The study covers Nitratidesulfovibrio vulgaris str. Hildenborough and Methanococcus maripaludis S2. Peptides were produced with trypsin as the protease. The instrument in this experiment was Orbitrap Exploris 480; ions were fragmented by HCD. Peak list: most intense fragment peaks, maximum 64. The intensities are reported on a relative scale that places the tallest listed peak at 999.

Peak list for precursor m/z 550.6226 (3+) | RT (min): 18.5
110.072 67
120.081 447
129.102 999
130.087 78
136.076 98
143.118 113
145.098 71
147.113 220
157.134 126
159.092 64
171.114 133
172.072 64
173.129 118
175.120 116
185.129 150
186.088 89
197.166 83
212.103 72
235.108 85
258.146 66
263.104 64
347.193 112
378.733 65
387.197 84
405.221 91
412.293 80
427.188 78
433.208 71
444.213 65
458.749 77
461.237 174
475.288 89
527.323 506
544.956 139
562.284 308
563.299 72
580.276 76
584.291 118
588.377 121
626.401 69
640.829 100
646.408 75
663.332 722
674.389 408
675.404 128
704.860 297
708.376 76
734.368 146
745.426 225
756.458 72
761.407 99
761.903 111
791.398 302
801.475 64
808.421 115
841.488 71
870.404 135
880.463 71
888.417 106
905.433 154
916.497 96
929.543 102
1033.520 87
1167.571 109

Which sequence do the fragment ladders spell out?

The 3+ precursor at m/z 550.6226 corresponds to a neutral mass of 1648.846 Da.

y series, C-terminal end first, starting from the mass of water plus a proton (19.018):
y1 147.113: +128.095 = K
y3 347.193: +200.080 = a gap, perhaps A + E, or C + P
y4 461.237: +114.044 = N
y5 562.284: +101.047 = T
y6 663.332: +101.048 = T
y7 734.368: +71.036 = A
y8 791.398: +57.030 = G
y9 905.433: +114.035 = N
Interval from the last y ion to the full peptide (MH+): 744.42 = a gap of unknown composition

Reading the b ions from the N-terminus, with a proton (1.007) as the start:
b 412.293: +411.286 = a gap of unknown composition
b 527.323: +115.030 = D
b 674.389: +147.066 = F
b 745.426: +71.037 = A
b 916.497: +171.071 = a gap, perhaps G + N

Sequence with mass gaps: [gap 411.286]DFANGATTN[gap 200.080]K.

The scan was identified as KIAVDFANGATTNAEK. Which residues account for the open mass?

KIAV weighs 411.285, for the gap of 411.286.
AE weighs 200.080, for the gap of 200.080.
The whole peptide comes to 1648.842 Da, against 1648.846 measured.

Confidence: 99%
Assignments:
immonium F	120.081
y1-H2O	129.102
y1-NH3	130.087
AV-CO internal	143.118
y1	147.113
IA-CO internal	157.134
AV internal	171.114
NG internal	172.072
IA internal	185.129
AN internal	186.088
DF-CO internal	235.108
y2-H2O	258.146
DF internal	263.104
y3	347.193
y8-H2O++	387.197
b4	412.293
AVDF internal	433.208
y4-NH3	444.213
b9++	458.749
y4	461.237
b5	527.323
y5	562.284
y6	663.332
b6	674.389
y7	734.368
b7	745.426
y8	791.398
y9	905.433
b9	916.497